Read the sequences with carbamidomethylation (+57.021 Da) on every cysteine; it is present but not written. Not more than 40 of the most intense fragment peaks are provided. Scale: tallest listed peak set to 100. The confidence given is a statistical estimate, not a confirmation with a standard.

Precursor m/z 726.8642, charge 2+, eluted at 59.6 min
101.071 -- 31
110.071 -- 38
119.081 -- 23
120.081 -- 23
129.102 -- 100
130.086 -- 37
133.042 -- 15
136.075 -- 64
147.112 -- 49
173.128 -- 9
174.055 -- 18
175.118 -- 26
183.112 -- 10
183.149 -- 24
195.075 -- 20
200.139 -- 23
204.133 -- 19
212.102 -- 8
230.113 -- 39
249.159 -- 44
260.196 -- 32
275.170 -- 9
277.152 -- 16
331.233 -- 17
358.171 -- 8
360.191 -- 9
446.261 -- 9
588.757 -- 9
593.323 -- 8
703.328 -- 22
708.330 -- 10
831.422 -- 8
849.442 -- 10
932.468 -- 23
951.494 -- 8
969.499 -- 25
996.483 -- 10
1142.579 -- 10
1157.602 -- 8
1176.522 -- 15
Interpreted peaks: 147.11 = y1+ +K; 331.23 = y3+ +IA; 446.26 = y4+ +D; 593.32 = y5+ +F; 849.44 = y8+ +QGA; 996.48 = y9+ +M(ox); 230.11 = b2+ +TQ; 358.17 = b3+ +Q; 129.10 = y1-H2O+; 130.09 = y1-NH3+; 200.14 = y2-H2O+; 212.10 = b2-H2O+; 101.07 = immonium Q; 120.08 = immonium F
Peptide call: TQQVM(ox)QGAFDIAK
Probability correct: 0.99
Modifications: oxidation on M5; Chemical formula: C62H101N17O21S; Monoisotopic mass: 1451.7079 Da; Precursor mass error: +4.1 ppm; Bonds covered: 8 of 12

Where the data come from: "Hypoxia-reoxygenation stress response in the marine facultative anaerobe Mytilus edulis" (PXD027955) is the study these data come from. The sample analysed here came from Mytilus edulis. The study tests how isolated mitochondria of the blue mussel respond to acute hypoxia-reoxygenation stress (10 min anoxia then 15 min reoxygenation) compared with normoxic controls. Enriched mitochondrial phosphoproteins were analysed by label-free LC-MS/MS in five biological replicates per condition. Sample conditions: material: digestive gland mitochondria; extract: phosphoprotein enrichment; treatment: normoxic control. Cleaved with trypsin. Source instrument: Q Exactive.